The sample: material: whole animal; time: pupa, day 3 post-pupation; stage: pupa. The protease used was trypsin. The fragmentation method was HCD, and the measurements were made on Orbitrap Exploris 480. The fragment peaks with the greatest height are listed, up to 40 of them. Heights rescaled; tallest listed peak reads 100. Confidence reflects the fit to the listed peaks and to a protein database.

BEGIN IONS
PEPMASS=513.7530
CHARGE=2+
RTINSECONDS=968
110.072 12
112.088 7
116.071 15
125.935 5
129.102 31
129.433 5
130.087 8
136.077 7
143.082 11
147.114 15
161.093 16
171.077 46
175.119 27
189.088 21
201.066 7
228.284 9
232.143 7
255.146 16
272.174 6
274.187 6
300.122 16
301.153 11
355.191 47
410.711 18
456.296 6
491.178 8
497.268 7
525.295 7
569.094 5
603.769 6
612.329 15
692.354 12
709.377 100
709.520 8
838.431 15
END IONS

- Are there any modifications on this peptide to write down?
  Modifications to report: none.

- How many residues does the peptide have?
  Peptide length = 9 residues.

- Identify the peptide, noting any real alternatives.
  STEPSNHVR
Certainty: 99%
Close rivals: none in contention

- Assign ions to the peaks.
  {"110.072": "Imm-H", "112.088": "Imm-R-NH3", "161.093": "a2", "171.077": "b2-H2O", "175.119": "y1", "189.088": "b2", "274.187": "y2", "300.122": "b3-H2O", "355.191": "y6²⁺", "410.711": "y7-H2O²⁺", "525.295": "y4", "612.329": "y5", "692.354": "y6-NH3", "709.377": "y6", "838.431": "y7"}

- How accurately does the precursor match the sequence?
  The mass error is +2.4 ppm, as the calculated m/z is 513.7518.